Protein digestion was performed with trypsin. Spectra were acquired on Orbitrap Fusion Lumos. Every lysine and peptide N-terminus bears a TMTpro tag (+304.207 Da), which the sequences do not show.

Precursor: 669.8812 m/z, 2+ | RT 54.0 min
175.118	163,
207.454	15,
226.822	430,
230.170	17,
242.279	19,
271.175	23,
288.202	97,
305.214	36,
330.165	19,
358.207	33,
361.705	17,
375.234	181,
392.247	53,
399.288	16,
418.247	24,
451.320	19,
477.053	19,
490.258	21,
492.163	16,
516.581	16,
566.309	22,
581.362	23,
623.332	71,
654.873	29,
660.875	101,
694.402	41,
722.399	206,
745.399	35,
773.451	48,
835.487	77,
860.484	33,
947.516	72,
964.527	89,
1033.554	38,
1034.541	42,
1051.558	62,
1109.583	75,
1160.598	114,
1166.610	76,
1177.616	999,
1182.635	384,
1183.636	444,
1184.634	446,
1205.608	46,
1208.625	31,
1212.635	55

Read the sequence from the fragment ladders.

The precursor sits at m/z 669.8812 with charge 2+, so the neutral mass is 1337.748 Da.

The y series goes from the C-terminus, and its starting value is water plus a proton (19.018):
y1 175.118: +156.100 = R
y2 288.202: +113.084 = L/I
y3 375.234: +87.032 = S
y 773.451: +398.217 = a stretch that the mass alone does not identify
y 860.484: +87.033 = S
y 947.516: +87.032 = S
Mass difference, last y ion to MH+: 391.24 = S with the terminal +304.21

Stepping through the b ions from the N-terminus, beginning from a proton (1.007):
b1 392.247: +391.240 = S with the terminal +304.21
b3 566.309: +174.062 = possibly A + C, or S + S (order not shown)
b4 623.332: +57.023 = G
b5 722.399: +99.067 = V
b6 835.487: +113.088 = L/I
b7 964.527: +129.040 = E
b8 1051.558: +87.031 = S
Taking water and the last b ion from MH+ leaves 269.19 = possibly L/I + R (order not shown)

Peptide: SSSGVLESIR | calculated mass: 1337.748 Da. The steps do not tell L from I, so the letters chosen there are not shown by the ladders.

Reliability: 99%
Ions assigned:
y1+ 175.118
y2+ 288.202
y3+ 375.234
y7+ 773.451
y8+ 860.484
y9+ 947.516
b1+ 392.247
b3+ 566.309
b4+ 623.332
b5+ 722.399
b6+ 835.487
b7+ 964.527
b8+ 1051.558
y2-NH3+ 271.175
y3-NH3+ 358.207
b8-H2O+ 1033.554
a5+ 694.402
precursor-H2O++ 660.875
int. LES 330.165
cleaved tag 305.214